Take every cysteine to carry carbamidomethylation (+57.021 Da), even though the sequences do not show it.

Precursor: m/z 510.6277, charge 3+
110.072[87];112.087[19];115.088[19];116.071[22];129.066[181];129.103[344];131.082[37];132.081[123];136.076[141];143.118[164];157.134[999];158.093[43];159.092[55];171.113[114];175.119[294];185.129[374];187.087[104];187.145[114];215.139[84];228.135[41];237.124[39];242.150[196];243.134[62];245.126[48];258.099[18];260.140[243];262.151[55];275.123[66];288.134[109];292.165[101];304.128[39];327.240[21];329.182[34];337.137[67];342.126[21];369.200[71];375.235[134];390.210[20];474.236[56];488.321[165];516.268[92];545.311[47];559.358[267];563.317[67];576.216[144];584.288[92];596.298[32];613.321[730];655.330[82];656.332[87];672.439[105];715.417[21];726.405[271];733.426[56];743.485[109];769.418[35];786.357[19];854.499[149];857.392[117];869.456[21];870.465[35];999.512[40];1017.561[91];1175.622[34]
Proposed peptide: ALGLGTYKLPFGHR, 0.90
Mods: none
Chemical formula: C72H112N20O17
Error: +6.4 ppm
Bond coverage: 10 of 13
Protein: Carbamoyl phosphate synthase small chain (carA, A0A4Y4B5E5)
Protein positions: 280-293
Order not fixed by the main ion series: A1-L2, G5-T6, G12-H13
Identified fragments: 175.119 is y1+ +R; 369.200 is y3+ +GH; 516.268 is y4+ +F; 613.321 is y5+ +P; 726.405 is y6+ +L; 854.499 is y7+ +K; 1017.561 is y8+ +Y; 1175.622 is y10+ +GT; 185.129 is b2+ +AL; 242.150 is b3+ +G; 158.093 is y1-NH3+; 596.298 is y5-NH3+; 157.134 is a2+; 143.118 is internal LG-CO; 171.113 is internal LG; 228.135 is internal GLG; 292.165 is internal YK; 329.182 is internal GLGT; 110.072 is immonium H; 112.087 is immonium R-NH3; 136.076 is immonium Y
Apparently also in the isolation window: TWLEETLAGHTNR, charge 3, m/z 509.92; its peaks: 288.134 is b2+; 390.210 is y3+; 584.288 is y5+; 655.330 is y6+; 869.456 is y8+

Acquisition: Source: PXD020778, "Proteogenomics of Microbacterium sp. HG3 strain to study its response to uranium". The analysed material came from Microbacterium sp. The peptides come from proteins digested with trypsin. Run on Q Exactive HF.